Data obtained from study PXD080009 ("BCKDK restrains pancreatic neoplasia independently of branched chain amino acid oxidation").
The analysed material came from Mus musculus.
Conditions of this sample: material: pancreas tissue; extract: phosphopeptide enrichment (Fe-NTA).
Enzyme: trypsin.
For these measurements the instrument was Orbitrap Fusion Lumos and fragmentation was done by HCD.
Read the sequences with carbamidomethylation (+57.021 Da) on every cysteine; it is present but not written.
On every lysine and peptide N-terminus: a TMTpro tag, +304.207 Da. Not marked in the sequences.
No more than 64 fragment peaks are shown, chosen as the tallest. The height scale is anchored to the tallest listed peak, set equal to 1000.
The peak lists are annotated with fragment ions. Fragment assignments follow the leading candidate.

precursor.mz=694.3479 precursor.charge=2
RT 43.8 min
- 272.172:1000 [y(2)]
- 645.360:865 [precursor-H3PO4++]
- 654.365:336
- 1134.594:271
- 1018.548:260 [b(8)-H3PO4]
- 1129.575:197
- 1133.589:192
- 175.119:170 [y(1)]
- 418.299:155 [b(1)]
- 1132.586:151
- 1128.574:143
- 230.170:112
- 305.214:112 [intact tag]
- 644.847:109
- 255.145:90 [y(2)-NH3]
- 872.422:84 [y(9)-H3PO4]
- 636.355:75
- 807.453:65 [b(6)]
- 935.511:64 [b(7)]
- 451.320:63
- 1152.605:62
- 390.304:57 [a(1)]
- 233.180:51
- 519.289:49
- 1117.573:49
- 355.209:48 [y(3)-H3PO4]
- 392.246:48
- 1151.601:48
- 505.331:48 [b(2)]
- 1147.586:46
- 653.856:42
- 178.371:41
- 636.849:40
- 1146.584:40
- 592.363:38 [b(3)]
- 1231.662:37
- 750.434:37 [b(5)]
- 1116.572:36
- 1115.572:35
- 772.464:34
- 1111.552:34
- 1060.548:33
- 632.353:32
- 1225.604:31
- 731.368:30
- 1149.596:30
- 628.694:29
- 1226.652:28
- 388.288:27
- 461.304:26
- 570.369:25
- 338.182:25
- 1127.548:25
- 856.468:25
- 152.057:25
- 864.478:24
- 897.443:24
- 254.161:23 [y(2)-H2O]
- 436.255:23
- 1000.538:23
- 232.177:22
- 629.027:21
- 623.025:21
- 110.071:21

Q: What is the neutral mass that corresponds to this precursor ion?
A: 1386.681 Da. Working: subtract the proton mass 1.00728 from the m/z, then multiply by 2.

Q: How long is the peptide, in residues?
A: Length: 10 residues.

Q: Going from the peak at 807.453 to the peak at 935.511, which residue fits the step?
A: The residue matching the gap of 128.058 is glutamine (Q), residue mass 128.059.

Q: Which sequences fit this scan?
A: LSSTGGQT(+79.97)PR
How sure: 99%